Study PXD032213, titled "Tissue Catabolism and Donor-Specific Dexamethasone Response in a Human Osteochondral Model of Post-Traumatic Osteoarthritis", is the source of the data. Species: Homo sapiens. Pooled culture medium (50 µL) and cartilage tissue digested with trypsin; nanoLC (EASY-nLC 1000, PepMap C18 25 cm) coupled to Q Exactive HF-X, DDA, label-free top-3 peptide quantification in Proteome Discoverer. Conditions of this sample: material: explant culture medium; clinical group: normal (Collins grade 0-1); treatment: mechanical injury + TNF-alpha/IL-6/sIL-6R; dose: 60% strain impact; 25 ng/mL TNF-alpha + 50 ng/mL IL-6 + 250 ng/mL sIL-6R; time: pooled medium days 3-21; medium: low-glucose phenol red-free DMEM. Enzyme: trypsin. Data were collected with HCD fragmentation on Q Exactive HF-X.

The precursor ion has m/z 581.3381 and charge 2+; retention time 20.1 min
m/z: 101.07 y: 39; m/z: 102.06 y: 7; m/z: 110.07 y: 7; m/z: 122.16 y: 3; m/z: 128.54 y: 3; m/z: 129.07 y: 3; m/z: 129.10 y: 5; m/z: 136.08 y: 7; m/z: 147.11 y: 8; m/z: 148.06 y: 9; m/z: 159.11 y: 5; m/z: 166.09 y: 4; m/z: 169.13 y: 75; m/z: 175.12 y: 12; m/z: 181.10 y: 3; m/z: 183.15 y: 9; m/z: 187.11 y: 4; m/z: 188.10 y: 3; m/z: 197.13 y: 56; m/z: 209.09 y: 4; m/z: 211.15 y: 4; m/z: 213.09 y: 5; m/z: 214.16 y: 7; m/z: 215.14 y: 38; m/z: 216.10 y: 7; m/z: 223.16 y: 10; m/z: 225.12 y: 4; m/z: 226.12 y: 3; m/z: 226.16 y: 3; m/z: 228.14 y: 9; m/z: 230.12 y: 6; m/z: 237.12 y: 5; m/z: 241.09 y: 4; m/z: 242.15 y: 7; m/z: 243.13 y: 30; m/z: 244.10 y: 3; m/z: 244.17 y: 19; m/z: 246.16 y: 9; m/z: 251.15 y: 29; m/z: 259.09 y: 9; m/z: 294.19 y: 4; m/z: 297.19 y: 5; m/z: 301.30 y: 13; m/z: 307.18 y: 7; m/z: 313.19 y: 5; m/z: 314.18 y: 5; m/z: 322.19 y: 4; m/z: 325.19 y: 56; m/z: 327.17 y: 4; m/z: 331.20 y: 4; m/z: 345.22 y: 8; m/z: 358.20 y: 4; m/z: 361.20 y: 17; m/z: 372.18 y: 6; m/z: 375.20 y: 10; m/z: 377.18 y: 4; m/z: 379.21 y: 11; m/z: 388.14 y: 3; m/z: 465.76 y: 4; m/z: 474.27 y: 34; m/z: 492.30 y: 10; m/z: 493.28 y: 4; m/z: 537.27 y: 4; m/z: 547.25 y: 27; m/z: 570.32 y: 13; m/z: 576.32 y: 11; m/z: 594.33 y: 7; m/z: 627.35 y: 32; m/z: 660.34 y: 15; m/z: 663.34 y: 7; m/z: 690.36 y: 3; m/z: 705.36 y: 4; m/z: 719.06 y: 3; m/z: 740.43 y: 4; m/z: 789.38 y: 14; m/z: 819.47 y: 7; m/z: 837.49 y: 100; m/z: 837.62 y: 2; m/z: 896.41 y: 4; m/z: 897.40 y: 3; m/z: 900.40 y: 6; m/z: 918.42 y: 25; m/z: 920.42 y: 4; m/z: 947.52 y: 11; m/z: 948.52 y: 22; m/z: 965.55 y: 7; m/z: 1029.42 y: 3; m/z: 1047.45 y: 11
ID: PVQPIGPQTPK, 99%
Calculated mass: 1160.6554 Da
Mass error: +5.4 ppm
Bond coverage: 8 of 10
Source protein: Interstitial collagenase (MMP1, P03956)
Protein's organism: Homo sapiens
Interpreted peaks:
y1 147.11
y2 244.17
y3 345.22
y5 570.32
y6 627.35
y6^2 314.18
y7 740.43
y8 837.49
y9 965.55
b2 197.13
b3 325.19
y1-H2O 129.10
y2-H2O 226.16
y8-H2O 819.47
y9-NH3 948.52
y9-H2O^2 474.27
b3-H2O 307.18
a2 169.13
a3 297.19
internal PI-CO 183.15
internal PI 211.15
internal QP 226.12
internal VQ 228.14
internal QT 230.12
internal PQT 327.17
internal PIGPQ 493.28
internal PIGPQT 594.33
Imm-Q 101.07